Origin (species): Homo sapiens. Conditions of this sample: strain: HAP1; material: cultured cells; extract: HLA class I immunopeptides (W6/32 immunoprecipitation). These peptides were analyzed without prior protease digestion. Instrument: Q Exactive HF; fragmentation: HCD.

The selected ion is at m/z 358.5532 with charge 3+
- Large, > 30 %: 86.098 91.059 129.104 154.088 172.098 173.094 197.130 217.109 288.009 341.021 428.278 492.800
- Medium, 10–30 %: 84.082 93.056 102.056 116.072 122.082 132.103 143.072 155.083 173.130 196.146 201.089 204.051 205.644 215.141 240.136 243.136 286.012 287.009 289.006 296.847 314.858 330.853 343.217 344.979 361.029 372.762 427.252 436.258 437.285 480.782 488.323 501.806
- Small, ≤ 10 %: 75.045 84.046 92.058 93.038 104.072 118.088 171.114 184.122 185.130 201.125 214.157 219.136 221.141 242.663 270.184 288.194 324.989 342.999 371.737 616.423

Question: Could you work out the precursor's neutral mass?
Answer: 1072.638 Da, from (m/z − 1.00728) × 3.

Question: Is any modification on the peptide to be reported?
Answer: No, nothing to report.

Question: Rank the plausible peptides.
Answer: AEEKKRLSL
Confidence: very strong

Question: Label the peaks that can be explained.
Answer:
84.05,Imm-E-H2O
84.08,Imm-K-NH3
86.10,Imm-L/I
102.06,Imm-E
132.10,y(1)
173.09,a(2)
201.09,b(2)
201.13,y(2)-H2O
219.14,y(2)
372.76,y(6)++
428.28,y(7)-H2O++
437.29,y(7)++
488.32,y(4)
492.80,y(8)-H2O++
501.81,y(8)++
616.42,y(5)

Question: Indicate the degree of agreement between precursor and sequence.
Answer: The error is +12.7 ppm relative to the theoretical m/z of 358.5486.